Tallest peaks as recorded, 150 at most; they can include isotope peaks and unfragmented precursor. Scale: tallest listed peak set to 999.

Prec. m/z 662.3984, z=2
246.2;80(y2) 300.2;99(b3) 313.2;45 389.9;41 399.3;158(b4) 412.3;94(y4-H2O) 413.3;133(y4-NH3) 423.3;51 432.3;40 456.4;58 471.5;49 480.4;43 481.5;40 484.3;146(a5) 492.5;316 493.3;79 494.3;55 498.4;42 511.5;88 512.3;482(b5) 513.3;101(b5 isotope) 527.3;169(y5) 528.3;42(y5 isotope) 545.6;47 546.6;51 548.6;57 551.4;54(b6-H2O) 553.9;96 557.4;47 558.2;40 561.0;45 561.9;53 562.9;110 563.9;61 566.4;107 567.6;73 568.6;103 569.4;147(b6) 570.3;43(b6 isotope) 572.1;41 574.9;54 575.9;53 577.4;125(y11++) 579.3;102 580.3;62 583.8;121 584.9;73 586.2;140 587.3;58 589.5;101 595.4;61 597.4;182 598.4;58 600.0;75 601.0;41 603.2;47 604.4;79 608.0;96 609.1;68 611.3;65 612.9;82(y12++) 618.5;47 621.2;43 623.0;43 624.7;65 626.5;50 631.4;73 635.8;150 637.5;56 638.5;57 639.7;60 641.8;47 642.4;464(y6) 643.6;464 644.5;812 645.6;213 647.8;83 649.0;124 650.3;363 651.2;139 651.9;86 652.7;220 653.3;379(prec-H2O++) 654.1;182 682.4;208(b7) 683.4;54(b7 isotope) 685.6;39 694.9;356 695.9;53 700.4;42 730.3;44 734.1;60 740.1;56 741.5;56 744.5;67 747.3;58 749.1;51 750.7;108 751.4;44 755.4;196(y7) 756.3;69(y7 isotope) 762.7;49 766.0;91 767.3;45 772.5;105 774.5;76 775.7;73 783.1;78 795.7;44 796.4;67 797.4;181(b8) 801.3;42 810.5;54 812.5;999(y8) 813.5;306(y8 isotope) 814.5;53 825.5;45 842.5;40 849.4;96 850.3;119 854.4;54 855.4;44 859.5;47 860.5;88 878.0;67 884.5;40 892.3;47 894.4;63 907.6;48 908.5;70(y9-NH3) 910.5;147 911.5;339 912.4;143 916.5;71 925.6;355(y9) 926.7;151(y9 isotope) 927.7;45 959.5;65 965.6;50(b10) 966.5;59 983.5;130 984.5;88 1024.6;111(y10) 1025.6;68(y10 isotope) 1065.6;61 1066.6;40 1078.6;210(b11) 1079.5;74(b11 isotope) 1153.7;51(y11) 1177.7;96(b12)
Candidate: VAEVLGLDPAIVK
Conf.: high
Chemical formula: C61H106N14O18
Intensity explained: 36%
Cleavages seen: 11 of 12
Protein: Malate dehydrogenase (KP509_28G009700, A0A8T2RC08)
Protein positions: 202-214
Organism: Ceratopteris richardii
Measured neutral mass: 1322.782 Da
Residues the ladder does not order: P9-A10

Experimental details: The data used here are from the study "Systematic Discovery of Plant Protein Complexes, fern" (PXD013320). Species sampled: Ceratopteris richardii. The sample: run type: fraction series; material: frond extract; extract: native extract, size exclusion chromatography. Proteins were cut into peptides with trypsin. The peptides were measured on Orbitrap Fusion. Fragment tolerance: 0.5 m/z.